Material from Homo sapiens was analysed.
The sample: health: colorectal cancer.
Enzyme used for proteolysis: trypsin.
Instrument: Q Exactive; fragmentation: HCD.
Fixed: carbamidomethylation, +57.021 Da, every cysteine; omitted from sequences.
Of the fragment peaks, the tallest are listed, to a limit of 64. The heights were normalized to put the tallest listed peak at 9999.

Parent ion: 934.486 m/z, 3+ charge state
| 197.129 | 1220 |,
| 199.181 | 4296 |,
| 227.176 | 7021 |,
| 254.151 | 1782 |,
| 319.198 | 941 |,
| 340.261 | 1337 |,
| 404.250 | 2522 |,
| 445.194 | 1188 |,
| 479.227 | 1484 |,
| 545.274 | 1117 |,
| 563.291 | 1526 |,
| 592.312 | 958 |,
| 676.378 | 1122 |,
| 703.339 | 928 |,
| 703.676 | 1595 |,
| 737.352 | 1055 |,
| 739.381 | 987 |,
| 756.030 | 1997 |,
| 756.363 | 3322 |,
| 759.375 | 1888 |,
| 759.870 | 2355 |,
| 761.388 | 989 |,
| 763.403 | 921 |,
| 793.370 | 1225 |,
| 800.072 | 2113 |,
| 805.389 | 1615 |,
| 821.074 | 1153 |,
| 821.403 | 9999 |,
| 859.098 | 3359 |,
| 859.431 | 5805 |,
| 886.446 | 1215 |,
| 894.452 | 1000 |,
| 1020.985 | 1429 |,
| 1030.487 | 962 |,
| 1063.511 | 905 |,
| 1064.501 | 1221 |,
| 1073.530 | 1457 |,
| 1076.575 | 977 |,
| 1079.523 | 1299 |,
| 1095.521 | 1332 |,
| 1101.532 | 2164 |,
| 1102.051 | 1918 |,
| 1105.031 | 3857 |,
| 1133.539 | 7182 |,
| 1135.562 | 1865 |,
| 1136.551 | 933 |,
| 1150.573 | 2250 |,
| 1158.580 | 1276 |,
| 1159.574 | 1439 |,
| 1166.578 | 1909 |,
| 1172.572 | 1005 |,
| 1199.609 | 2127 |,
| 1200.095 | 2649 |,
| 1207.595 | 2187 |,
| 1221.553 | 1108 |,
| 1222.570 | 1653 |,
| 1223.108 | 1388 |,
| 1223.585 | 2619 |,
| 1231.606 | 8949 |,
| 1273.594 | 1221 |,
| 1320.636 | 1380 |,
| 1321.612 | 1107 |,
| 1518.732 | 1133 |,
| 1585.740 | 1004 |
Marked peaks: 404.25 y4, 1020.99 y18²⁺, 1105.03 y20²⁺ +PA, 1133.54 y21²⁺ +G, 1231.61 y23²⁺ +PV, 821.40 y23³⁺, 859.10 y24³⁺ +L, 227.18 b2 +LI, 340.26 b3 +L, 1199.61 b22²⁺, 199.18 a2, 254.15 int(PVG), 859.43 y24³⁺ M+1
Best candidate: LILPVGPAGGN[+0.9840]QM[+15.9949]LEQYDKLQDGSIK
Assignment confidence: 15%
Next best: LILPVGPAGGNQ[+0.9840]M[+15.9949]LEQYDKLQDGSIK, 15%; LILPVGPAGGNQM[+15.9949]LEQYDKLQ[+0.9840]DGSIK, 15%; LILPVGPAGGNQM[+15.9949]LEQ[+0.9840]YDKLQDGSIK, 15%
The peaks do not settle the modification site.
Observed mass: 2800.436 Da